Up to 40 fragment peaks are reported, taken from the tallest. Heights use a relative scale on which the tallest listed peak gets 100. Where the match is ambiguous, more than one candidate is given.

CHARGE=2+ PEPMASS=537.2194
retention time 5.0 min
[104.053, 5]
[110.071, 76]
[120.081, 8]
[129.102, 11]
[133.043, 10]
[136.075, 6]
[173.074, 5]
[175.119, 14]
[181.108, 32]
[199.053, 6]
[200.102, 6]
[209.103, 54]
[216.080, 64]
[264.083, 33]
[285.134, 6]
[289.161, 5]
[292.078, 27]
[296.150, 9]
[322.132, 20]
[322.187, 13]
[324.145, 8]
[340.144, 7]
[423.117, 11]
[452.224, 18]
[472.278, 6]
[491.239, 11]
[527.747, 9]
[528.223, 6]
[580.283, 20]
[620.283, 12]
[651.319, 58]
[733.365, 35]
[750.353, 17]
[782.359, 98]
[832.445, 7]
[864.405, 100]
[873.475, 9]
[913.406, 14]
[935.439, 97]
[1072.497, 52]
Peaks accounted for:
104.05  M immonium
133.04  a1
136.08  Y immonium
175.12  y1
264.08  a2
289.16  y2
292.08  b2
423.12  b3
452.22  y3
580.28  y4
651.32  y5
782.36  y6
913.41  y7
Best match: C(cam)MMAQYNR (confidence 99%)
Formula: C42H68N14O13S3
Error: -0.9 ppm
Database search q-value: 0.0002
Order taken from the database: none

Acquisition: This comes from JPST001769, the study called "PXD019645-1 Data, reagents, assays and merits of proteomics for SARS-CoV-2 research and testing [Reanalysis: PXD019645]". The protease here was trypsin. Data were collected on Orbitrap Fusion Lumos.